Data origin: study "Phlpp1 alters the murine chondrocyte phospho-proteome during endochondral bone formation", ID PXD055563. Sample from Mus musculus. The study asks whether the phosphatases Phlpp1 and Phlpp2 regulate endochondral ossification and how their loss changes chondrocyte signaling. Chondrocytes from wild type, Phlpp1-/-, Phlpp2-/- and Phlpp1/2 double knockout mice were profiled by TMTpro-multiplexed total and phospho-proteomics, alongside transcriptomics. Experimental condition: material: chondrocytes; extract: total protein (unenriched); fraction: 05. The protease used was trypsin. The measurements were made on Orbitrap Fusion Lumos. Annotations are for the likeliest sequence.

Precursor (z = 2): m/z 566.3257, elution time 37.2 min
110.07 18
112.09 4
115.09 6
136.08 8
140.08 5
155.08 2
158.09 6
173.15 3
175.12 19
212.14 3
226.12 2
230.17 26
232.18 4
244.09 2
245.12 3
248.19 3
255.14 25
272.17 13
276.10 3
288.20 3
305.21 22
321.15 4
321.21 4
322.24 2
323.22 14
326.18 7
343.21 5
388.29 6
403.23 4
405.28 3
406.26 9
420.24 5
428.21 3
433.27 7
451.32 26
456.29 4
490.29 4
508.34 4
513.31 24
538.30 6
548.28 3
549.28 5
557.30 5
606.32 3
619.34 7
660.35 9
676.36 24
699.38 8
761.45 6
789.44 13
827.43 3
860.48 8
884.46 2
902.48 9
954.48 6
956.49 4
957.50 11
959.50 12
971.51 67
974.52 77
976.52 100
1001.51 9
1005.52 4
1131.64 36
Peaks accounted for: 175.12 [y1] | 272.17 [y2] | 343.21 [y3] | 456.29 [y4] | 513.31 [y5] | 699.38 [y7] | 433.27 [b1] | 490.29 [b2] | 619.34 [b3] | 676.36 [b4] | 789.44 [b5] | 860.48 [b6] | 158.09 [y1-NH3] | 255.14 [y2-NH3] | 326.18 [y3-NH3] | 405.28 [a1] | 761.45 [a5] | 1131.64 [p] | 244.09 [GEG internal] | 112.09 [imm(R-NH3)] | 305.21 [tag ion]
Top candidate: (+304.21)-QGEGLAPR (prob. 99%)
Mods: a TMTpro tag on the N-terminus; Molecular formula: C42[13C]7H83N13[15N]2O15; Mass error: -0.0 ppm; Explained intensity: 33%; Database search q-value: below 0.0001; From protein: Retrotransposon Gag-like protein 3 (Rtl3, Q6P1Y1); Organism: Mus musculus; Observed mass: 1130.637 Da; Residues whose order the peaks leave open: none